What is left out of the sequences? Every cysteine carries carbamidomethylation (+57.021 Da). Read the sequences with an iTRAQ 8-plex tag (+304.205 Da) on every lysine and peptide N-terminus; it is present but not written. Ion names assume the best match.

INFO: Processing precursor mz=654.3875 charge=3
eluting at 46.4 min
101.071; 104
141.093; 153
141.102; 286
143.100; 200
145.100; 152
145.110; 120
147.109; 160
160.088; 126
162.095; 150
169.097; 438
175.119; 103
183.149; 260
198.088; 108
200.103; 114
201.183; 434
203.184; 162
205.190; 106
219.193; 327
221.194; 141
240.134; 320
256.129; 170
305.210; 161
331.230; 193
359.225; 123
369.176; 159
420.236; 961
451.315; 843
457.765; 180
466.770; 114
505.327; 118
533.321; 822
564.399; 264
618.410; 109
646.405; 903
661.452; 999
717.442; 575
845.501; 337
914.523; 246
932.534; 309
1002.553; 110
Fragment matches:
451.315	y1
564.399	y2
661.452	y3
331.230	y3 2+
420.236	b1
533.321	b2
646.405	b3
717.442	b4
845.501	b5
932.534	b6
914.523	b6-H2O
505.327	a2
618.410	a3
141.102	int PA-CO
169.097	int PA
200.103	int AQ
240.134	int PAA
256.129	int SPA
369.176	int PAAE
101.071	immonium Q
305.210	tag ion
Peptide call: DILAQSPAAEPLK
Confidence in the match: 99%
Alternatives: none
PTMs: only the fixed ones
Precursor mass error: -2.4 ppm
Bonds covered: 9 of 12
Protein's organism: Homo sapiens
Precursor neutral mass: 1960.141 Da

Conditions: Species of origin: Homo sapiens. Sample conditions: material: uterosacral ligament connective tissue. Proteins were subjected to digestion with trypsin. Data were collected on Q Exactive.